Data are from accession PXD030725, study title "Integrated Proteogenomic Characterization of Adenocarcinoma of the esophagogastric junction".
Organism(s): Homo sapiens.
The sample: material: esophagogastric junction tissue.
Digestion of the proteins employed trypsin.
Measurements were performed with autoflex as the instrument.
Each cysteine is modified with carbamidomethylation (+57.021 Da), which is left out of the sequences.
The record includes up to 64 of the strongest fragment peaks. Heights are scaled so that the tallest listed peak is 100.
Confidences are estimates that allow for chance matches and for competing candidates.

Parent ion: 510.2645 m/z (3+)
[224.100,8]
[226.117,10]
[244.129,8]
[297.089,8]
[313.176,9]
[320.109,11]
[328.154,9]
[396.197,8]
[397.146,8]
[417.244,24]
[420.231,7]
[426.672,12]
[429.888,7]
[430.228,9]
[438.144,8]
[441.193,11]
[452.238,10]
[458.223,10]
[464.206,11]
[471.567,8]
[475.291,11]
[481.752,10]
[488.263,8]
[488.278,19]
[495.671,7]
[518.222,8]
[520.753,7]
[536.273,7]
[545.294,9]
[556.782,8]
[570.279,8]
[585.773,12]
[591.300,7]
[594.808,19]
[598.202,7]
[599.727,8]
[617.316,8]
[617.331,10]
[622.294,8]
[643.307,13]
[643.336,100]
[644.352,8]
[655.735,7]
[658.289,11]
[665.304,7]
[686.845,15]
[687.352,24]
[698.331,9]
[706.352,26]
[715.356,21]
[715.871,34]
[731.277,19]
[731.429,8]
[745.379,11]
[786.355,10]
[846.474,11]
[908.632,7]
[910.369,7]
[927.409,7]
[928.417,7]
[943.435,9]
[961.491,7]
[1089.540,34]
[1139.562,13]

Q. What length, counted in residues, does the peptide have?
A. Peptide length = 14 residues.

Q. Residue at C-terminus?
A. Lysine, K.

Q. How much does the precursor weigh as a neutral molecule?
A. Take the m/z, subtract 1.00728, multiply what remains by 3, and you get 1527.772 Da.

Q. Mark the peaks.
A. 731.429 y6, 1089.540 y9, 594.808 y10++, 643.336 y11++, 686.845 y12++, 715.356 y13++, 244.129 b3, 927.409 b9, 585.773 b11++, 536.273 y9-H2O++, 706.352 y13-H2O++, 226.117 b3-H2O, 910.369 b9-NH3, 687.352 y12++ isotope, 928.417 b9 isotope

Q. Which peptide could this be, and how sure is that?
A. VGSPVEDNEKDLVK
Probability correct: 99%

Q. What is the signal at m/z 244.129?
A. The peak at m/z 244.129 is assigned to b3, which represents the first 3 residues (VGS), charge 1+.